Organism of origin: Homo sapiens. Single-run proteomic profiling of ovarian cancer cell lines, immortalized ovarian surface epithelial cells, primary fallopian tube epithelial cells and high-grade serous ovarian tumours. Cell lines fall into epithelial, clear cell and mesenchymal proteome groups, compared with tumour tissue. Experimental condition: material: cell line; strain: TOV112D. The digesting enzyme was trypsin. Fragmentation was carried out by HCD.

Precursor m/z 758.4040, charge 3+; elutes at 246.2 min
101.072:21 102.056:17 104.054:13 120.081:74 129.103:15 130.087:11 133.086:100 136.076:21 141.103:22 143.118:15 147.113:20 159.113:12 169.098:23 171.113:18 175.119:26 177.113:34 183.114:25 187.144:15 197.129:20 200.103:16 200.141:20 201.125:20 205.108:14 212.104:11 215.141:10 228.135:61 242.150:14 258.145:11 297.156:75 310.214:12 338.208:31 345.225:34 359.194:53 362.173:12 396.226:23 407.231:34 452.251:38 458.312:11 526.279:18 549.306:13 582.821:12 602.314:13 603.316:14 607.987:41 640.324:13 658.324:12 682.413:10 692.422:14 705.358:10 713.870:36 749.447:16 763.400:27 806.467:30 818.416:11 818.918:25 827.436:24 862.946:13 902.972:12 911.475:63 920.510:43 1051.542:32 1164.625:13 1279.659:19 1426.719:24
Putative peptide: (-17.03)-QLLNPAQVFDLMNGGPHLGLR
Estimated probability: 0.99
Formula: C102H161N29O28S
Error: +5.1 ppm
Stretches of unproven order: Q1-L3, P16-H17, G19-L20
Explained peaks: y1 175.119, y3 345.225, y4 458.312, y6 692.422, y7 749.447, y8 806.467, y9 920.510, y10 1051.542, y10++ 526.279, y11 1164.625, y11++ 582.821, y12 1279.659, y12++ 640.324, y13 1426.719, y13++ 713.870, y14++ 763.400, y15++ 827.436, y16++ 862.946, y17++ 911.475, b3 338.208, b4 452.251, b5 549.306, y13-NH3++ 705.358, y15-H2O++ 818.416, y15-NH3++ 818.918, y17-NH3++ 902.972, b6-NH3 603.316, a2 197.129, a3 310.214, internal PA-CO 141.103, internal LG-CO 143.118, internal PA 169.098, internal LG 171.113, internal AQ 200.103, internal LN-CO 200.141, internal NP 212.104, internal LN 228.135, internal PAQ 297.156, internal VFD 362.173, internal LNPA 396.226, internal PAQVFD 658.324, Q immonium 101.072, M immonium 104.054, F immonium 120.081